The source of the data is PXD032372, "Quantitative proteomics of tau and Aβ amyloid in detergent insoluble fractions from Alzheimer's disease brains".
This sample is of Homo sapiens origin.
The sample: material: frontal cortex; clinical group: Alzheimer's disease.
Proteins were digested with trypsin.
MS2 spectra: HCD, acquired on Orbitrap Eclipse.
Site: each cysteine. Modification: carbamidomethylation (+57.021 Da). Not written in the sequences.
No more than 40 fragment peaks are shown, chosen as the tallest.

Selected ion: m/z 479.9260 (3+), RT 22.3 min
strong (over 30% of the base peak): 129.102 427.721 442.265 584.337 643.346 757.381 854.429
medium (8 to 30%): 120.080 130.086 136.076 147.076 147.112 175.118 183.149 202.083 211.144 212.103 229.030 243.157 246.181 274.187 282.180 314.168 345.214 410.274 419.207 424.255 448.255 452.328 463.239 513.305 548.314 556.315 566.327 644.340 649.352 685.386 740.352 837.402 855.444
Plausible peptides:
1) SSKPLAPNSNPPTK - near certain
Elemental formula: C62H104N18O21
Calculated mass: 1436.7623 Da
Precursor error: -4.3 ppm
Share of listed intensity explained: 74%
Cleavages seen: 8 of 13
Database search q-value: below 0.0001
From protein: Zinc finger E-box-binding homeobox 2 (ZEB2, O60315)
Organism: Homo sapiens
Fragment annotation:
- 147.112: y1
- 345.214: y3
- 442.265: y4
- 556.315: y5
- 643.346: y6
- 757.381: y7
- 854.429: y8
- 427.721: y8 2+
- 463.239: y9 2+
- 513.305: b5
- 584.337: b6
- 129.102: y1-H2O
- 130.086: y1-NH3
- 424.255: y4-H2O
- 740.352: y7-NH3
- 837.402: y8-NH3
- 419.207: y8-NH3 2+
- 566.327: b6-H2O
- 147.076: a2
- 183.149: PL-CO internal
- 202.083: NS internal
- 211.144: PL internal
- 212.103: PN internal
- 282.180: PLA internal
- 410.274: KPLA internal